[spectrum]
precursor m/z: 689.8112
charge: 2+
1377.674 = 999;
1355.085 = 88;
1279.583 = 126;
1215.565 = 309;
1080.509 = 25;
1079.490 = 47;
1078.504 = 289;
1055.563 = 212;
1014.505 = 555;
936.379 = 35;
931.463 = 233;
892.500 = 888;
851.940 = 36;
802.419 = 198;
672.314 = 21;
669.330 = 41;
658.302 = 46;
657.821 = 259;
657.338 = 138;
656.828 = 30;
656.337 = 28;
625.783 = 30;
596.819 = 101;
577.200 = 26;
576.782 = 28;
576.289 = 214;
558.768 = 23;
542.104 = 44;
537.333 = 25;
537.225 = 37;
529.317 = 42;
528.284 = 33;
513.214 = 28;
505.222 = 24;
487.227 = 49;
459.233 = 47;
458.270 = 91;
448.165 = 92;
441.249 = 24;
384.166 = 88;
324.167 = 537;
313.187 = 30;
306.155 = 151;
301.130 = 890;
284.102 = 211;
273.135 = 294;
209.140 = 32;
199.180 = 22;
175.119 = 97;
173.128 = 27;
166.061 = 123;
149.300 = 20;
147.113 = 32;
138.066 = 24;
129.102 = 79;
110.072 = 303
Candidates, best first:
* YHM[+15.9949]EIC[+57.0215]APVSR | 0.90
Chemical formula: C58H91N17O18S2 | Calculated mass: 1377.6169 Da | Error: -6.6 ppm | Explained intensity: 45% | Cleavages seen: 7 of 10 | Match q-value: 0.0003 | Residues the ladder does not order: I5-C6, P8-S10
Annotation:
immonium H: 110.072
y1: 175.119
a2: 273.135
b2: 301.130
b3-CH4SO: 384.166
y4-NH3: 441.249
b3: 448.165
y4: 458.270
y5: 529.317
b4: 577.200
precursor-CH4SO 2+: 657.821
y6-NH3: 672.314
y7: 802.419
y8: 931.463
y9-CH4SO: 1014.505
y9: 1078.504
y10: 1215.565

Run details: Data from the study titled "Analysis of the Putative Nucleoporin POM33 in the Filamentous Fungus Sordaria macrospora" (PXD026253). The analysed material came from Sordaria macrospora. Recorded for this sample: material: mycelium; medium: biomalt maize medium (BMM), liquid; time: 3 days growth; extract: anti-TagRFP-T pulldown, in-gel tryptic digest. For digestion, trypsin was used. These spectra were measured on Q Exactive HF. Fragments with a clear isotope pattern were recalculated as singly charged ions.